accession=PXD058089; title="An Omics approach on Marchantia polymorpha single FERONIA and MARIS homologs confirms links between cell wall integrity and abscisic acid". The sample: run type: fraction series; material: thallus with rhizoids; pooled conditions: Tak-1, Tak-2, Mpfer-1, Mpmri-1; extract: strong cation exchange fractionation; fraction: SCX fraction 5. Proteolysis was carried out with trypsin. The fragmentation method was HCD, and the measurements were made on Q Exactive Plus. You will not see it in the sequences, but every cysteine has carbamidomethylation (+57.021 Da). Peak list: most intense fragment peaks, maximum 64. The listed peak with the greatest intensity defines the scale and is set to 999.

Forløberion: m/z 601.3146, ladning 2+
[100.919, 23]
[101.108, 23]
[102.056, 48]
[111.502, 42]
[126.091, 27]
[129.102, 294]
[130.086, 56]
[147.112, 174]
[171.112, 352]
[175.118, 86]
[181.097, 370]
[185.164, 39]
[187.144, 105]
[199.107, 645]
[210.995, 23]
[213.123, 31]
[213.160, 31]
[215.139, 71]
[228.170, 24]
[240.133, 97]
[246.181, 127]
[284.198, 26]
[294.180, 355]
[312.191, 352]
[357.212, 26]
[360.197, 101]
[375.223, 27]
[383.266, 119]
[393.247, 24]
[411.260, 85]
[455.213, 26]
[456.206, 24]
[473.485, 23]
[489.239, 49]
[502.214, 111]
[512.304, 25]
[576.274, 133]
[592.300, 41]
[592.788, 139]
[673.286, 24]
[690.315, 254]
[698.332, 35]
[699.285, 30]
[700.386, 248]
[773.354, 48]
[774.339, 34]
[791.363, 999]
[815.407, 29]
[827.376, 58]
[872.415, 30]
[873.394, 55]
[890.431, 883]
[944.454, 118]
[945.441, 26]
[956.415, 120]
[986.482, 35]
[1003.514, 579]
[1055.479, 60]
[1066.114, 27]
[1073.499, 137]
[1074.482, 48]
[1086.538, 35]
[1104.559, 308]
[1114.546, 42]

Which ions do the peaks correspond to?
imm. E 102.056
a2 171.112
y1 175.118
b2-H2O 181.097
internal IV-CO 185.164
internal TI-CO 187.144
b2 199.107
internal IV 213.160
internal TI 215.139
a3 284.198
b3-H2O 294.180
b3 312.191
y3 360.197
a4 383.266
b4-H2O 393.247
b4 411.260
y4 489.239
b5 512.304
y5 576.274
parent-H2O^2+ 592.300
y6-NH3 673.286
y6 690.315
y7-H2O 773.354
y7-NH3 774.339
y7 791.363
y8-H2O 872.415
y8 890.431
y9-NH3 986.482
y9 1003.514
y10 1104.559

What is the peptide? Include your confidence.
PTIVTNSEGQR
Certainty: very strong, 99%

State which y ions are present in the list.
y1, y3, y4, y5, y6, y7, y8, y9 and y10.

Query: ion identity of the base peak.
Assignment for m/z 791.363: y7, i.e. the last 7 residues (TNSEGQR), charge 1+.

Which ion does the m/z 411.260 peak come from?
That's b4 at m/z 411.260, in other words the first 4 residues (PTIV), charge 1+.

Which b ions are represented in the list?
b2, b3, b4 and b5.